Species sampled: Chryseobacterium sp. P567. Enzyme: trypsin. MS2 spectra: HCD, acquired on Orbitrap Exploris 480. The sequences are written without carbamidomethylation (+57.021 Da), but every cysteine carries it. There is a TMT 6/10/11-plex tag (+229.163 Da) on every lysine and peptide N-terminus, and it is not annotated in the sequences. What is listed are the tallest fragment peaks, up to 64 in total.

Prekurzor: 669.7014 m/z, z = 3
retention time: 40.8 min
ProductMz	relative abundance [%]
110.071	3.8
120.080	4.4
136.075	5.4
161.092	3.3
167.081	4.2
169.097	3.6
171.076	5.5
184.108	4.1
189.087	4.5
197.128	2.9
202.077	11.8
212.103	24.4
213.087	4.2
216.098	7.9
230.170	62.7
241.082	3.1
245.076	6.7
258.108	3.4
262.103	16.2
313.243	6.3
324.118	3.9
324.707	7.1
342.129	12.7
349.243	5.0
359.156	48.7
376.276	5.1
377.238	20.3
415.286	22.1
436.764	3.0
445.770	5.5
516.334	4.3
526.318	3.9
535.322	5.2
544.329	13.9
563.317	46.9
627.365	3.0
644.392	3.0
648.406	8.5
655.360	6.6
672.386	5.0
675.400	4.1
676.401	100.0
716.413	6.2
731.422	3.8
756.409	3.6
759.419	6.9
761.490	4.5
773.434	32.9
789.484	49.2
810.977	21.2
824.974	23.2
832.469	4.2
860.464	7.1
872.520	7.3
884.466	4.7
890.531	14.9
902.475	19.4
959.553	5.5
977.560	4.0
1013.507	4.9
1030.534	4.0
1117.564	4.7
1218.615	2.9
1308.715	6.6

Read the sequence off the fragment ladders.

The precursor at m/z 669.7014, charge 3+, has a neutral mass of 2006.082 Da.

The y ions, taken from the C-terminus, build up from water plus a proton (19.018):
y2 262.103: +243.085 = a gap that fits D + Q, or E + N, or G + W (order open)
y3 359.156: +97.053 = P
y4 716.413: +357.257 = K(+229.16)
y5 773.434: +57.021 = G
y6 902.475: +129.041 = E
y7 1030.534: +128.059 = Q
y8 1117.564: +87.030 = S
y9 1218.615: +101.051 = T
Last y ion to whole peptide (MH+): 788.47 = an open gap

b series, reading in from the N-terminus, initial value a proton (1.007):
b1 377.238: +376.231 = F with the terminal +229.16
b2 563.317: +186.079 = W
b3 676.401: +113.084 = L/I
b4 789.484: +113.083 = L/I
b5 890.531: +101.047 = T
b6 977.560: +87.029 = S

From these steps alone: FWLLTSQEGKP(243.085 Da). L is written for L/I.

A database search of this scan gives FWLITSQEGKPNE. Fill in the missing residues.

243.085 = NE (calculated 243.086)
The whole peptide comes to 2006.088 Da, against 2006.082 measured.

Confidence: high
Fragment annotation: 120.08 (immonium F); 161.09 (TS-28 internal); 171.08 (TS-18 internal); 184.11 (PN-28 internal); 189.09 (TS internal); 212.10 (PN internal); 216.10 (SQ internal); 230.17 (cleaved tag); 245.08 (y2-17); 258.11 (QE internal); 262.10 (y2); 342.13 (y3-17); 349.24 (a1); 359.16 (y3); 377.24 (b1); 415.29 (GK internal); 526.32 (EGK-18 internal); 535.32 (a2); 544.33 (EGK internal); 563.32 (b2); 648.41 (a3); 672.39 (QEGK internal); 676.40 (b3); 716.41 (y4); 756.41 (y5-17); 761.49 (a4); 773.43 (y5); 789.48 (b4); 824.97 (b10^2+); 872.52 (b5-18); 884.47 (y6-18); 890.53 (b5); 902.48 (y6); 959.55 (b6-18); 977.56 (b6); 1013.51 (y7-17); 1030.53 (y7); 1117.56 (y8); 1218.62 (y9)